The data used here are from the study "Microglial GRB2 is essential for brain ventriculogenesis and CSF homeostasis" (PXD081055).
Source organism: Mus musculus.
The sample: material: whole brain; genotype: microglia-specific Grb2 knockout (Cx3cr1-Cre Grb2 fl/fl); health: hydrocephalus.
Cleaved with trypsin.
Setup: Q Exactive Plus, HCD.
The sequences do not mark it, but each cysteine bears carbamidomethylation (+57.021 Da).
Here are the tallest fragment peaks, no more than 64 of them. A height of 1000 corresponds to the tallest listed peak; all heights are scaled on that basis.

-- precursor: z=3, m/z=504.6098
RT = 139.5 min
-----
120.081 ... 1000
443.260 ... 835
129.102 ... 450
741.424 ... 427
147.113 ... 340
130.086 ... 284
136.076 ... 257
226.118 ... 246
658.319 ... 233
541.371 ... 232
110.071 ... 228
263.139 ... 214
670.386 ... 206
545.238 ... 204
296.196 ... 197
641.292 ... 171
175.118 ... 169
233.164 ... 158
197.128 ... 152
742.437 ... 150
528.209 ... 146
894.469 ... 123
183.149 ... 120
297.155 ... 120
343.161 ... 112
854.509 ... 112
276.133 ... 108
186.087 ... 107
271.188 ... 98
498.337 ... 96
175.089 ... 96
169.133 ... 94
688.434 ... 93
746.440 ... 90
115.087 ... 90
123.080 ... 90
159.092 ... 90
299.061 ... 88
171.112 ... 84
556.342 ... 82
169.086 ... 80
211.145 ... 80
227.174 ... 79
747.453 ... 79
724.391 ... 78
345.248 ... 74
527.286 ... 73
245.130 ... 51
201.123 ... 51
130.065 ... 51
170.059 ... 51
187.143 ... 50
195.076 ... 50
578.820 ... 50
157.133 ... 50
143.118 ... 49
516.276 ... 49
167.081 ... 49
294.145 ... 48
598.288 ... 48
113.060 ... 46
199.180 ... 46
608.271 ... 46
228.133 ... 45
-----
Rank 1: MALDNLLANLPQAK (confidence 90%)
Mods: none
Molecular formula: C66H114N18O20S
Calculated monoisotopic mass: 1510.8177 Da
Precursor error: -6.7 ppm
Intensity explained: 41%
Bonds covered: 7 of 13
Precursor neutral mass: 1510.808 Da
Marked peaks: 129.102 is y1-H2O, 130.086 is y1-NH3, 147.113 is y1, 175.089 is a2, 201.123 is y2-NH3, 297.155 is int. PQA, 343.161 is int. LDN, 443.260 is y4, 528.209 is b5-NH3, 545.238 is b5, 556.342 is y5, 641.292 is b6-NH3, 658.319 is b6, 670.386 is y6, 724.391 is y7-NH3, 741.424 is y7, 854.509 is y8